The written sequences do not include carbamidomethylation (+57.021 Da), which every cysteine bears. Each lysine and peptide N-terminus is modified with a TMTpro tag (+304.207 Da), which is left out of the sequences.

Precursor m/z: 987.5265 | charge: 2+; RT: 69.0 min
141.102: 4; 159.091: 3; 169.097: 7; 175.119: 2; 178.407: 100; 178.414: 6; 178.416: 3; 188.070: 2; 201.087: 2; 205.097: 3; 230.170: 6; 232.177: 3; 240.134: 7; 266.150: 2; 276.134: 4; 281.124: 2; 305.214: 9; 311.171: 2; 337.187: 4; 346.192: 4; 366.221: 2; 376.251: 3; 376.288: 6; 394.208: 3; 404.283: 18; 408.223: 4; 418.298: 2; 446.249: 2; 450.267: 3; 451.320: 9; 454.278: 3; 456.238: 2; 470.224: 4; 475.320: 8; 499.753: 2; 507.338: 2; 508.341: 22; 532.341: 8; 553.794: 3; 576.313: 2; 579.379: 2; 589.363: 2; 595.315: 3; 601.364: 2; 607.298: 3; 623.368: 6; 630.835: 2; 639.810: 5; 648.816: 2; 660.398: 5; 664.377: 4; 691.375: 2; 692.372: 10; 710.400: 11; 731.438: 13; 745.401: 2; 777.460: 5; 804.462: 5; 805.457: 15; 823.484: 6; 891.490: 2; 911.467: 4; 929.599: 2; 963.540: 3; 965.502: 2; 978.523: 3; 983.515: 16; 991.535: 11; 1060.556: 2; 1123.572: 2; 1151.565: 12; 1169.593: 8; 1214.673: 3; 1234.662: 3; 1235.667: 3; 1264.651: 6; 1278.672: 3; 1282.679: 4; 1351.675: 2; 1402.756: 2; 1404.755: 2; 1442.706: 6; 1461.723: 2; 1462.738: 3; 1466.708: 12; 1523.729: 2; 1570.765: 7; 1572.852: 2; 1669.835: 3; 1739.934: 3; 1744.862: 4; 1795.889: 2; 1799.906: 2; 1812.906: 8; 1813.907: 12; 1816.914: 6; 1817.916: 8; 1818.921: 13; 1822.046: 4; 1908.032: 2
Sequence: VQCLWCLSDGK
Confidence: firm
Molecular formula: C74[13C]14H142N18[15N]4O24S2; Monoisotopic mass: 1973.0360 Da; Mass error: +1.2 ppm; Bond coverage: 10 of 10; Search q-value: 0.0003; Neutral mass: 1973.038 Da; Stretches of unproven order: none
Interpreted peaks:
159.091 → Imm-W
305.214 → tag ion
376.288 → a1
404.283 → b1
451.320 → y1
508.341 → y2
532.341 → b2
623.368 → y3
664.377 → a3
692.372 → b3
710.400 → y4
777.460 → a4
805.457 → b4
823.484 → y5
963.540 → a5
965.502 → y6-H2O
978.523 → parent-H2O^2
983.515 → y6
991.535 → b5
1123.572 → a6
1151.565 → b6
1169.593 → y7
1264.651 → b7
1282.679 → y8
1351.675 → b8
1442.706 → y9
1466.708 → b9
1523.729 → b10
1570.765 → y10

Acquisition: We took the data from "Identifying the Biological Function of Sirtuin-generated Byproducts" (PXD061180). Taxonomy: Homo sapiens. Peptides were produced with trypsin as the protease. Tandem mass spectra were obtained on Orbitrap Fusion Lumos by means of HCD fragmentation.